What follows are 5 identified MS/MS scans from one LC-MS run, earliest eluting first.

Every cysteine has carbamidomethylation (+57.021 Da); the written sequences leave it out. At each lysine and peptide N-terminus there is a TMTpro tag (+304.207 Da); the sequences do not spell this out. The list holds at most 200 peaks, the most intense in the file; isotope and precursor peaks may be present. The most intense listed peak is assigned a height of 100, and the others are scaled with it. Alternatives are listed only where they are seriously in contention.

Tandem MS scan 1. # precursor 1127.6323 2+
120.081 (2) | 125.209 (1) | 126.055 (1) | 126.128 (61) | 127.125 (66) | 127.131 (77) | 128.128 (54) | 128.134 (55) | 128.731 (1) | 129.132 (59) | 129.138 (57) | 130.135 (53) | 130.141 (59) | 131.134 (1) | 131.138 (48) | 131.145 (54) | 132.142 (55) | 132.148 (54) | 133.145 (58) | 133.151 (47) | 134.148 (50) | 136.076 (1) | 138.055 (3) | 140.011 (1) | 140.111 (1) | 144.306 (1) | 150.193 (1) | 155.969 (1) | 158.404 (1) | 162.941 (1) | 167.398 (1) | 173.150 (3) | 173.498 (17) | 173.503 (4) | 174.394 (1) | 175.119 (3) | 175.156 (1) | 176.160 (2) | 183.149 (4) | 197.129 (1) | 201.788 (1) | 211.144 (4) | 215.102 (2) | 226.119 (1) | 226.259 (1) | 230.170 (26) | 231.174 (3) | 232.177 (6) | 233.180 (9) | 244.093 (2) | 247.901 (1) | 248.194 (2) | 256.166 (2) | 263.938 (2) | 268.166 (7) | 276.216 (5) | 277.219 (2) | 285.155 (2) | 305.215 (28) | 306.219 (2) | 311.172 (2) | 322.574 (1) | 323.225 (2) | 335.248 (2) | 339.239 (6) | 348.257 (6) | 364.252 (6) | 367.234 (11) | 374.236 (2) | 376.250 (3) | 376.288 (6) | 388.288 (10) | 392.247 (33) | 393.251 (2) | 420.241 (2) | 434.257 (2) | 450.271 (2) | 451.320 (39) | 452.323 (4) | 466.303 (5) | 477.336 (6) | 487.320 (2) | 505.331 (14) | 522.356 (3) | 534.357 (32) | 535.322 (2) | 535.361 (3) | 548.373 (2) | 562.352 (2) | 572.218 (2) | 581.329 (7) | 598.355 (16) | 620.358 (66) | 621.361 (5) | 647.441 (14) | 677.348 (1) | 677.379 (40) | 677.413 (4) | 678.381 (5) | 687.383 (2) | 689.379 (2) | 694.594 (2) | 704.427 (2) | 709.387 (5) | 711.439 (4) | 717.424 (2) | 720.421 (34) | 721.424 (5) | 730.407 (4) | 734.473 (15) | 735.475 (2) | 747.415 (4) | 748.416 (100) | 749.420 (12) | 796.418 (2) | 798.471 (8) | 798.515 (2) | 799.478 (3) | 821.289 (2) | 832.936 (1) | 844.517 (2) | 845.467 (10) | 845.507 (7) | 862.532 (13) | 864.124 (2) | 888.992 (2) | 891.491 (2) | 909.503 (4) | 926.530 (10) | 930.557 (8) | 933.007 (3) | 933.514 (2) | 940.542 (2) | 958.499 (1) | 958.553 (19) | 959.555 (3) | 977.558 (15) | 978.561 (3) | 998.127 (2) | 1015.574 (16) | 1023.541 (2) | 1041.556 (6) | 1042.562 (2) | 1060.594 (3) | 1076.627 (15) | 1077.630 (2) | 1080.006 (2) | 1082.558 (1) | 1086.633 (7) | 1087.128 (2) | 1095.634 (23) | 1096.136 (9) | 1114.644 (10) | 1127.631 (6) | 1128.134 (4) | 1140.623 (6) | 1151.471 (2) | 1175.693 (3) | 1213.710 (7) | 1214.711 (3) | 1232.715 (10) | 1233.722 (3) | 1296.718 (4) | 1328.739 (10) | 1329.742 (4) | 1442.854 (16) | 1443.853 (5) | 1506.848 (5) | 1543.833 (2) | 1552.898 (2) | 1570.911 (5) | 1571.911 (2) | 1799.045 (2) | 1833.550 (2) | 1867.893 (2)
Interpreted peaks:
b5+ 748.416
reporter ion 127.131
reporter ion 127.125
b3+ 620.358
reporter ion 126.128
reporter ion 129.132
reporter ion 130.141
reporter ion 133.145
reporter ion 129.138
reporter ion 132.142
reporter ion 128.134
reporter ion 128.128
reporter ion 132.148
reporter ion 131.145
reporter ion 130.135
reporter ion 134.148
reporter ion 131.138
reporter ion 133.151
b4+ 677.379
y1+ 451.320
a5+ 720.421
b1+ 392.247
y2-CH4SO+ 534.357
tag ion 305.215
parent-CH4SO++ 1095.634
b7+ 958.553
y11-CH4SO+ 1442.854
y2+ 598.355
b8+ 1015.574
y6-CH4SO+ 977.558
y7-CH4SO+ 1076.627
y4-CH4SO+ 734.473
b2+ 505.331
y3-CH4SO+ 647.441
y5-CH4SO+ 862.532
b5+ iso1 749.420
PIGV internal 367.234
y9-CH4SO+ 1232.715
b11+ 1328.739
b6+ 845.467
b9+ 1114.644
y5+ 926.530
parent-CH4SO++ iso1 1096.136
y4+ 798.471
a7+ 930.557
b10+ 1213.710
y2-NH3+ 581.329
PIG internal 268.166
a2+ 477.336
parent++ 1127.631
y6+ 1041.556
y7+ 1140.623
a1+ 364.252
y11-CH4SO+ iso1 1443.853
PIGVV internal 466.303
b3+ iso1 621.361
y11+ 1506.848
a5+ iso1 721.424
y13-CH4SO+ 1570.911
b4+ iso1 678.381
PI-CO internal 183.149
y1+ iso1 452.323
PI internal 211.144
b11+ iso1 1329.742
y3+ 711.439
y5-NH3+ 909.503
y9+ 1296.718
parent++ iso1 1128.134
b5-H2O+ 730.407
b7+ iso1 959.555
b10+ iso1 1214.711
y9-CH4SO+ iso1 1233.722
y8-CH4SO+ 1175.693
y6-CH4SO+ iso1 978.561
y2-CH4SO+ iso1 535.361
y4+ iso1 799.478
b2-H2O+ 487.320
b1+ iso1 393.251
y7-CH4SO+ iso1 1077.630
b7-H2O+ 940.542
b13+ 1543.833
y6-H2O+ 1023.541
y6+ iso1 1042.562
tag ion iso1 306.219
y4-CH4SO+ iso1 735.475
GVV internal 256.166
y13-CH4SO+ iso1 1571.911
DQ internal 244.093
VD internal 215.102
GAP internal 226.119
reporter ion 131.134
Peptide call: SLDGAPIGVVDQSLM[Oxidation]K (confidence 99%)

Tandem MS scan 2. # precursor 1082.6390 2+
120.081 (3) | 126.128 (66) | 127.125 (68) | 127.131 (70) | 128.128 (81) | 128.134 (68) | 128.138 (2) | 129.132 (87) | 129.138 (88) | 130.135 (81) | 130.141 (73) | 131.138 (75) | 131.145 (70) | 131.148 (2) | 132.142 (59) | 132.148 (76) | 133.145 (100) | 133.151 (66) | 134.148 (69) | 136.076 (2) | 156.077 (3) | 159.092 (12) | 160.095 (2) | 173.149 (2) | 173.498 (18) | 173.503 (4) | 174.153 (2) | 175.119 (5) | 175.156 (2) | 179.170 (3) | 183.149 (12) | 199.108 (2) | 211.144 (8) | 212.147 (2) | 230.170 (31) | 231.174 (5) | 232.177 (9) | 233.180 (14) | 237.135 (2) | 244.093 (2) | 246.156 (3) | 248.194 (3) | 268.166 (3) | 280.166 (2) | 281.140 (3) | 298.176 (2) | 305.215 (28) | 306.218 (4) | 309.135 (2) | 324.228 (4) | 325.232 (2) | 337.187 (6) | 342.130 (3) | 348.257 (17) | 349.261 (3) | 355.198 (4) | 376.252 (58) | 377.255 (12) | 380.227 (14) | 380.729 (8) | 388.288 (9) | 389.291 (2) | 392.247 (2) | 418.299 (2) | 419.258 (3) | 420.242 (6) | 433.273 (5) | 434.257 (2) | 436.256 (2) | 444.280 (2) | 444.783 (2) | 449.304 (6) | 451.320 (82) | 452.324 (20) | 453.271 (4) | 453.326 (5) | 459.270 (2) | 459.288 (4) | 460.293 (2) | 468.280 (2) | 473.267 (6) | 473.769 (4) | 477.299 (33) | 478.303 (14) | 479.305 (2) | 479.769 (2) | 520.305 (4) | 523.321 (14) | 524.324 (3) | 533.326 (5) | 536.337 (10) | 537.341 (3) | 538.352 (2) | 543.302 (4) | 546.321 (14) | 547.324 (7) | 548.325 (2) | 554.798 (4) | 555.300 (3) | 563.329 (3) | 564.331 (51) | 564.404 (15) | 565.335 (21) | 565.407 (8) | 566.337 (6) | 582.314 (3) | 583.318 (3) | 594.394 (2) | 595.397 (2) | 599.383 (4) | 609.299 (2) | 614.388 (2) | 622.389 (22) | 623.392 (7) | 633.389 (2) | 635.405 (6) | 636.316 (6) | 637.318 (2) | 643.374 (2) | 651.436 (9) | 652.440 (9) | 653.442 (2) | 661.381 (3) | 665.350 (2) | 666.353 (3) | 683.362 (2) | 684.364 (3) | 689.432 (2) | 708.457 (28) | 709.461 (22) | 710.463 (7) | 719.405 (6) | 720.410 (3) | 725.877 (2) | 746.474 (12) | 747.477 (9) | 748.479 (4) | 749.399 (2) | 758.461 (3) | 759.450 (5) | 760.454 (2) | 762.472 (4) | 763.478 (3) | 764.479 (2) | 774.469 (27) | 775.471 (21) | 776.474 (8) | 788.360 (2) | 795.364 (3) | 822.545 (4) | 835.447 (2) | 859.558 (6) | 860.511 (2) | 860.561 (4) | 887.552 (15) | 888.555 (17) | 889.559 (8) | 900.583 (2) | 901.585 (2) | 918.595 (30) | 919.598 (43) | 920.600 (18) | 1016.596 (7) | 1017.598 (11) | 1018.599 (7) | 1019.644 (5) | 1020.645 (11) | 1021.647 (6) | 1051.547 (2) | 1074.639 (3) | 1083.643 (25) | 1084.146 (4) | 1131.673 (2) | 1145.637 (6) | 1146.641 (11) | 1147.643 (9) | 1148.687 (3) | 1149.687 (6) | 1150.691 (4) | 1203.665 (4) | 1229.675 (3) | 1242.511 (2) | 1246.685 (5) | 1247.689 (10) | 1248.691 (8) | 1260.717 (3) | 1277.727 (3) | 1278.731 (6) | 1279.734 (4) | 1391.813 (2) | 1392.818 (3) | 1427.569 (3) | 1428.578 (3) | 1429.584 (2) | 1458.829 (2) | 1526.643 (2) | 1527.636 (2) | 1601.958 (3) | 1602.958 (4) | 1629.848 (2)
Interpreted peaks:
reporter ion 133.145
reporter ion 129.138
reporter ion 129.132
y1+ 451.320
reporter ion 130.135
reporter ion 128.128
reporter ion 132.148
reporter ion 131.138
reporter ion 130.141
reporter ion 127.131
reporter ion 131.145
reporter ion 134.148
reporter ion 128.134
reporter ion 127.125
reporter ion 126.128
reporter ion 133.151
reporter ion 132.142
b1+ 376.252
b3+ 564.331
b2+ 477.299
y6+ 918.595
tag ion 305.215
y4+ 708.457
b5+ 774.469
y4+ iso1 709.461
b3+ iso1 565.335
b5+ iso1 775.471
y1+ iso1 452.324
a1+ 348.257
b6+ iso1 888.555
b6+ 887.552
y2+ 564.404
b2+ iso1 478.303
b3-H2O+ 546.321
PL-CO internal 183.149
a5+ 746.474
b1+ iso1 377.255
a3+ 536.337
y3+ 651.436
a5+ iso1 747.477
PL internal 211.144
b5+ iso2 776.474
y2+ iso1 565.407
b6+ iso2 889.559
y4+ iso2 710.463
b7+ 1016.596
b3-H2O+ iso1 547.324
b8+ 1145.637
a2+ 449.304
b3+ iso2 566.337
a6+ 859.558
y7+ 1019.644
b9+ 1246.685
y1+ iso2 453.326
b2-H2O+ 459.288
PLI internal 324.228
a5+ iso2 748.479
tag ion iso1 306.218
PLIE internal 453.271
PIGS internal 355.198
a6+ iso1 860.561
PIG internal 268.166
a3+ iso1 537.341
PLIEE internal 582.314
y9+ 1277.727
a1+ iso1 349.261
y8+ 1148.687
b4+ 661.381
a4+ 633.389
b4-H2O+ 643.374
b3-H2O+ iso2 548.325
PL internal iso1 212.147
y6-H2O+ 900.583
reporter ion 128.138
reporter ion 131.148
b2-H2O+ iso1 460.293
PIGSI internal 468.280
TP internal 199.108
SPL internal 298.176
PLIEET internal 683.362
SPL-H2O internal 280.166
b2+ iso2 479.305
Peptide call: ATSPLIEETPIGSIK (confidence 99%)

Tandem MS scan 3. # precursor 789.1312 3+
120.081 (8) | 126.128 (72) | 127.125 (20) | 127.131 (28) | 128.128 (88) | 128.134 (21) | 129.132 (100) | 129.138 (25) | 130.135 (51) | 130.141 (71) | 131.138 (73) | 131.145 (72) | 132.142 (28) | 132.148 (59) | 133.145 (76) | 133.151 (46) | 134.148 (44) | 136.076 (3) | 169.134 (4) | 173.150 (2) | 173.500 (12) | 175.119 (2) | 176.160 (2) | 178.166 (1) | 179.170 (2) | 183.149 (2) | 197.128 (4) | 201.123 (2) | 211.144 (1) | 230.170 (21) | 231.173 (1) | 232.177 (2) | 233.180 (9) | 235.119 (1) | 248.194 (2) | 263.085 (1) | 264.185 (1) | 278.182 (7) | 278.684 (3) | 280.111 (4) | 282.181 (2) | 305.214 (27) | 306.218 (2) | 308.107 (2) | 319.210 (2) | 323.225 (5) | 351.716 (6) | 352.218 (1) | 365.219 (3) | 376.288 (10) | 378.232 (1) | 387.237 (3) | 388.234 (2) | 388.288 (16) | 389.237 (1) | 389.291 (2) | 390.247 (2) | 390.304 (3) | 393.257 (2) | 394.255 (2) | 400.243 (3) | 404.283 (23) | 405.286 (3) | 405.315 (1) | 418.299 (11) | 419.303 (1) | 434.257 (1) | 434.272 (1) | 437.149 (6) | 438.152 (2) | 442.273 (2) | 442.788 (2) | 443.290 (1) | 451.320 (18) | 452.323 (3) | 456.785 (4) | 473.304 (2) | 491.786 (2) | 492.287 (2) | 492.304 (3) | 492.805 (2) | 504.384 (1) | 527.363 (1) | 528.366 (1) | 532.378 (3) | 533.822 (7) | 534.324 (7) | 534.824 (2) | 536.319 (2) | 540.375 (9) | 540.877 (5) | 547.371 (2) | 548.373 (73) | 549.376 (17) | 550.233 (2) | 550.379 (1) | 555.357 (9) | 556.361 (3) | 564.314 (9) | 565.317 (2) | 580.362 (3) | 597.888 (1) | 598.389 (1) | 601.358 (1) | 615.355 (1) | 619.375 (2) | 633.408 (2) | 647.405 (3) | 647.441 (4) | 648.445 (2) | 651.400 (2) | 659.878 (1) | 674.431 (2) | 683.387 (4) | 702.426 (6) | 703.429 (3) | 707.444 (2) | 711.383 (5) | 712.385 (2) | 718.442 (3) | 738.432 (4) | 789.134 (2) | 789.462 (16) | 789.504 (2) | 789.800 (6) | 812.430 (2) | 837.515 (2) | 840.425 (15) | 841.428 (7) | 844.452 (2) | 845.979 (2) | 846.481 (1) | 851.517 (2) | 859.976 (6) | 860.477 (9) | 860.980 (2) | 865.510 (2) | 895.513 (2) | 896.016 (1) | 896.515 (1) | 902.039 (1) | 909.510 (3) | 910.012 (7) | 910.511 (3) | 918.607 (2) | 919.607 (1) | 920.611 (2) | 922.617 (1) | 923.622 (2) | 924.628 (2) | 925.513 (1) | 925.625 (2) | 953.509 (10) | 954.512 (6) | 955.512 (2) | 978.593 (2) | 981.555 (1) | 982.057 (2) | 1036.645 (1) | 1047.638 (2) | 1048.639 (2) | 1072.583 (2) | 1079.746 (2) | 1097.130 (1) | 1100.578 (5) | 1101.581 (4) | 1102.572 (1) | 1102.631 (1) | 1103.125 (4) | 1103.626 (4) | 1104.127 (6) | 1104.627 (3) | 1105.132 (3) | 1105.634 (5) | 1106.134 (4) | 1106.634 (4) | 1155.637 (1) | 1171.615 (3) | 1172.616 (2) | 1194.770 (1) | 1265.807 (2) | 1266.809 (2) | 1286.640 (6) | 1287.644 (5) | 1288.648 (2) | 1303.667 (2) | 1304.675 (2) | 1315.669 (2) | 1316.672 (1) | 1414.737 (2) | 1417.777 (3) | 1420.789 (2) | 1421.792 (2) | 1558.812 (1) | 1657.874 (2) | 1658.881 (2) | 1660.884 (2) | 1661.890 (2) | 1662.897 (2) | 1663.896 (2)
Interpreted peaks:
reporter ion 129.132
reporter ion 128.128
reporter ion 133.145
reporter ion 131.138
y2+ 548.373
reporter ion 126.128
reporter ion 131.145
reporter ion 130.141
reporter ion 132.148
reporter ion 130.135
reporter ion 133.151
reporter ion 134.148
reporter ion 132.142
reporter ion 127.131
tag ion 305.214
reporter ion 129.138
b1+ 404.283
reporter ion 128.134
reporter ion 127.125
y1+ 451.320
y2+ iso1 549.376
b4+ 840.425
a1+ 376.288
b5+ 953.509
y4++ 540.375
b9++ iso1 860.477
b2+ 564.314
immonium F 120.081
b4+ iso1 841.428
b5+ iso1 954.512
CFE internal 437.149
b8+ 1286.640
b9++ 859.976
b8+ iso1 1287.644
y4++ iso1 540.877
b6+ 1100.578
b3+ 711.383
VP-CO internal 169.134
VP internal 197.128
y3+ 647.441
b6+ iso1 1101.581
CF-CO internal 280.111
a3+ 683.387
KV internal 532.378
b1+ iso1 405.286
y1+ iso1 452.323
b7+ 1171.615
b10++ 909.510
ADKV internal 718.442
DKV internal 647.405
ADK internal 619.375
y6+ 1265.807
a4+ 812.430
b9++ iso2 860.980
y6++ 633.408
a2+ 536.319
b7+ iso1 1172.616
b3+ iso1 712.385
CF internal 308.107
b8+ iso2 1288.648
b5+ iso2 955.512
parent+++ 789.134
CFEL internal 550.233
y4+ 1079.746
b2+ iso1 565.317
CFE internal iso1 438.152
a6+ 1072.583
y6+ iso1 1266.809
y3+ iso1 648.445
y11++ iso1 982.057
tag ion iso1 306.218
y5+ 1194.770
y5++ iso1 598.389
y10+++ 601.358
y11++ 981.555
a5+ 925.513
y5++ 597.888
KV-CO internal 504.384
y2+ iso2 550.379
Peptide call: VCFELFADKVPK (confidence 99%)

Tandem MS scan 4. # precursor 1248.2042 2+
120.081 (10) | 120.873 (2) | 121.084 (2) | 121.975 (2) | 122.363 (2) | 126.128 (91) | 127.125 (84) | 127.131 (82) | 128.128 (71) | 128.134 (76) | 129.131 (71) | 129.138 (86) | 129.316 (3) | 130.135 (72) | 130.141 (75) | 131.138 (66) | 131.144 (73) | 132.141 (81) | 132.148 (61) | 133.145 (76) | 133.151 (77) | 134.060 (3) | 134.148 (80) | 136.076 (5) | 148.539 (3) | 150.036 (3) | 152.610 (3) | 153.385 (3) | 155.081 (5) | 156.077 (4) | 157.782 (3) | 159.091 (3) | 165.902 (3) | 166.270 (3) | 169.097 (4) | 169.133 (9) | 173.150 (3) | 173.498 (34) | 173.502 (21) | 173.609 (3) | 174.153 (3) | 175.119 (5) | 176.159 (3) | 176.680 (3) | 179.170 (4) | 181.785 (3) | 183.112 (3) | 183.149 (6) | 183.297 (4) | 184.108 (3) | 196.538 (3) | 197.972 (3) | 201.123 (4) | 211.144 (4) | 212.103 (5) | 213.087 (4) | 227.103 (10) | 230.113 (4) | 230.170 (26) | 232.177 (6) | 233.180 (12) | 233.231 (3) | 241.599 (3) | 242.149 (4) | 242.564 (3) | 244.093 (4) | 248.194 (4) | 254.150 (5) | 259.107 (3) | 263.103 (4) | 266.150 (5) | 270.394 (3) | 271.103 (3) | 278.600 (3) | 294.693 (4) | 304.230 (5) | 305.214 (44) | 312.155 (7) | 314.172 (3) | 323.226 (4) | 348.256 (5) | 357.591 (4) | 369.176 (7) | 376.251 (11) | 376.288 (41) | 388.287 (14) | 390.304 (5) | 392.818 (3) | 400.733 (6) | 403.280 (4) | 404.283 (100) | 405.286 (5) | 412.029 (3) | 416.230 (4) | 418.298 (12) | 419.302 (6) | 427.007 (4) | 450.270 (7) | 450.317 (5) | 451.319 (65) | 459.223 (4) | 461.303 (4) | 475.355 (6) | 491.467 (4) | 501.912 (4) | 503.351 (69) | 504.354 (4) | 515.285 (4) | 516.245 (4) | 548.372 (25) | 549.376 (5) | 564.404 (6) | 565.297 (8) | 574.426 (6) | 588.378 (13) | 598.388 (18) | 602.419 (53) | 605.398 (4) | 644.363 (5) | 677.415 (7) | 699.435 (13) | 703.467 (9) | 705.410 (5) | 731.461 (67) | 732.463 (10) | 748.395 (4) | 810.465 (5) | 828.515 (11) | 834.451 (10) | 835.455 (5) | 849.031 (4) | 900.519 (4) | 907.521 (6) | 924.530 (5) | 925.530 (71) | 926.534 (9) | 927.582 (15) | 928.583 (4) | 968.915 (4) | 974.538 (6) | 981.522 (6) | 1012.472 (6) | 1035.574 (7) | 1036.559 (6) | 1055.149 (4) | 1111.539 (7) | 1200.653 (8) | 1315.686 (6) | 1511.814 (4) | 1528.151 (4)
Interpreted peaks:
b1+ 404.283
reporter ion 126.128
reporter ion 129.138
reporter ion 127.125
reporter ion 127.131
reporter ion 132.141
reporter ion 134.148
reporter ion 133.151
reporter ion 133.145
reporter ion 128.134
reporter ion 130.141
reporter ion 131.144
reporter ion 130.135
reporter ion 129.131
reporter ion 128.128
y5+ 925.530
b2+ 503.351
b4+ 731.461
reporter ion 131.138
y1+ 451.319
reporter ion 132.148
b3+ 602.419
tag ion 305.214
a1+ 376.288
y2+ 598.388
b6+ 927.582
y3+ 699.435
b5+ 828.515
EP internal 227.103
immonium F 120.081
b4+ iso1 732.463
y12++ 834.451
y5+ iso1 926.534
a4+ 703.467
PVGPVD internal 565.297
y7+ 1200.653
PVD internal 312.155
y6-H2O+ 1035.574
GPVD internal 369.176
PVGPV internal 450.270
a2+ 475.355
a3+ 574.426
y8+ 1315.686
y5-H2O+ 907.521
y6-NH3+ 1036.559
b1+ iso1 405.286
PVG internal 254.150
GP internal 155.081
y4-H2O+ 810.465
b2+ iso1 504.354
y10+ 1511.814
b6+ iso1 928.583
PVDF internal 459.223
DF internal 263.103
immonium F iso1 121.084
Peptide call: VVVEPVGPVDFQPETFK (confidence 99%)

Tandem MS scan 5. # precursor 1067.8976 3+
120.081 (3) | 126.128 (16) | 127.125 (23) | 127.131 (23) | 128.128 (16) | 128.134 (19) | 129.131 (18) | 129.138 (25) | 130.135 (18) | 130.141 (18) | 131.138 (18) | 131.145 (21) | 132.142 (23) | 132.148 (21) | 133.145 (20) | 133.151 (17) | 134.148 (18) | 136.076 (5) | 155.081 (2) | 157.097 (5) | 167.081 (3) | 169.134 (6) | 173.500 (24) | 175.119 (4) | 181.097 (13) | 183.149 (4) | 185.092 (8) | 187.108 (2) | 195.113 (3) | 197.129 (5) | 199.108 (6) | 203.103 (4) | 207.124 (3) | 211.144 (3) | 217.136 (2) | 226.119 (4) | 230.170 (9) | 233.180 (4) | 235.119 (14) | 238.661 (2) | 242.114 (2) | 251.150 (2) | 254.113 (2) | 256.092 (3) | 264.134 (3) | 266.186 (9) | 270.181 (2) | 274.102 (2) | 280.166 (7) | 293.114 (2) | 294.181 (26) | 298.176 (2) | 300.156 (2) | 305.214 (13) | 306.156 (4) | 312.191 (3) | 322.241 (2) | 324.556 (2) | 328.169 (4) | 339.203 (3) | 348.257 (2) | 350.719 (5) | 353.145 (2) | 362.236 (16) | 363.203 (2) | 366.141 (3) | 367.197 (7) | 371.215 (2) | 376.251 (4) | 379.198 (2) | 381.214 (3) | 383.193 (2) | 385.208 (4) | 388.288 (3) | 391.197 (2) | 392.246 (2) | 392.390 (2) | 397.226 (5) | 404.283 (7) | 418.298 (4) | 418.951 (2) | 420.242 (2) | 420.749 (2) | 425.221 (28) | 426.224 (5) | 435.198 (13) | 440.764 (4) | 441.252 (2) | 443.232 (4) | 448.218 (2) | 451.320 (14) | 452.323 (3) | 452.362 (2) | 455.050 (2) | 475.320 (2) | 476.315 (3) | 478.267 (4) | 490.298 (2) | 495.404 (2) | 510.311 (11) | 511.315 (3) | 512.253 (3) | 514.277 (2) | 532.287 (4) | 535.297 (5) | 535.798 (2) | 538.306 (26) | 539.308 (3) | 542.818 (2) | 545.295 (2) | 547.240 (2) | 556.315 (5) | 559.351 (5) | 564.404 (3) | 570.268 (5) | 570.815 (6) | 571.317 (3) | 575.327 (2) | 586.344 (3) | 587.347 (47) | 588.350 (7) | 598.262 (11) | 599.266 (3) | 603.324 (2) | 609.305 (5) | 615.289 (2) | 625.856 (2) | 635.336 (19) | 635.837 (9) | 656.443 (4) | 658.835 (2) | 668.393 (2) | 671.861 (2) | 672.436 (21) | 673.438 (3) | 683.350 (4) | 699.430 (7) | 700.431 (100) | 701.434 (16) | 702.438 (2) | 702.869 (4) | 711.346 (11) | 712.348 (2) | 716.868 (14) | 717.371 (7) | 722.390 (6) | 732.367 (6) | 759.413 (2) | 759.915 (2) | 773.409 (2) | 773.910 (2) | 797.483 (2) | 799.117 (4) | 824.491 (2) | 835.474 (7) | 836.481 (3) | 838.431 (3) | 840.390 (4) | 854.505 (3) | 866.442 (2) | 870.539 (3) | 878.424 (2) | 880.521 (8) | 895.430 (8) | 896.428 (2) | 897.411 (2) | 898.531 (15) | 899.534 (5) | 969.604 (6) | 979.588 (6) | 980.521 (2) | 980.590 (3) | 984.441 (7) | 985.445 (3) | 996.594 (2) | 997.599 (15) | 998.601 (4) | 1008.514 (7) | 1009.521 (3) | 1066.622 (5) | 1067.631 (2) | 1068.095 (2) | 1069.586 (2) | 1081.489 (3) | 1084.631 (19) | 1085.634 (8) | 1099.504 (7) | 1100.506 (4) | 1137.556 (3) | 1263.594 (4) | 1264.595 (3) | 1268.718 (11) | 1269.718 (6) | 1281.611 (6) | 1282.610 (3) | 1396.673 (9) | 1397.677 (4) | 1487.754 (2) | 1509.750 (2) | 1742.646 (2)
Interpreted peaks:
b4+ 700.431
b3+ 587.347
PPVM internal 425.221
PPV internal 294.181
PPVMI internal 538.306
reporter ion 129.138
reporter ion 127.125
reporter ion 127.131
reporter ion 132.142
reporter ion 132.148
reporter ion 131.145
a4+ 672.436
reporter ion 133.145
b8+ 1084.631
reporter ion 128.134
reporter ion 130.141
reporter ion 129.131
reporter ion 134.148
reporter ion 131.138
reporter ion 130.135
reporter ion 133.151
reporter ion 126.128
b4+ iso1 701.434
reporter ion 128.128
b1+ 362.236
b7+ 997.599
b6+ 898.531
tag ion 305.214
PHAE internal 435.198
PHAEYI internal 711.346
b10+ 1268.718
PHAEY internal 598.262
y13+ 1396.673
y2-H2O+ 185.092
b6-H2O+ 880.521
b8+ iso1 1085.634
y9-H2O+ 984.441
y10+ 1099.504
PTV-H2O internal 280.166
b3+ iso1 588.350
b10+ iso1 1269.718
a7+ 969.604
b7-H2O+ 979.588
y12-H2O+ 1281.611
PSPPVM internal 609.305
a3+ 559.351
b6+ iso1 899.534
immonium Y 136.076
PPVM internal iso1 426.224
PVM internal 328.169
b7+ iso1 998.601
PSPPV internal 478.267
PTVS internal 385.208
y10+ iso1 1100.506
y13+ iso1 1397.677
MIPT internal 443.232
PHA internal 306.156
y2+ 203.103
PTVPH internal 532.287
y10-H2O+ 1081.489
a6+ 870.539
PHAEY internal iso1 599.266
b7-H2O+ iso1 980.590
PPVMI internal iso1 539.308
y12-H2O+ iso1 1282.610
SPPV internal 381.214
PQL internal 339.203
y9-H2O+ iso1 985.445
a4+ iso1 673.438
LPT internal 312.191
EGS-H2O internal 256.092
b5+ 797.483
PTVPHA internal 603.324
b4+ iso2 702.438
PVMI internal 441.252
IEG internal 300.156
y14+ 1509.750
EGS internal 274.102
PHAEYI internal iso1 712.348
y3-H2O+ 242.114
PTV internal 298.176
PSPP internal 379.198
Peptide call: GPQLPTVSPSPPVMIPTVPHAEYIEGSP (confidence 90%)

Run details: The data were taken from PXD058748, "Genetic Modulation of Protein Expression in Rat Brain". The material is from Rattus norvegicus. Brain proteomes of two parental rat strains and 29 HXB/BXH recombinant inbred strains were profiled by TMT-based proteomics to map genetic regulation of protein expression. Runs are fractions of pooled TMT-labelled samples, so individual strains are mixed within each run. Experimental condition: material: whole brain. Enzymatic digestion was performed using trypsin. Spectra were recorded on Orbitrap Fusion using HCD fragmentation.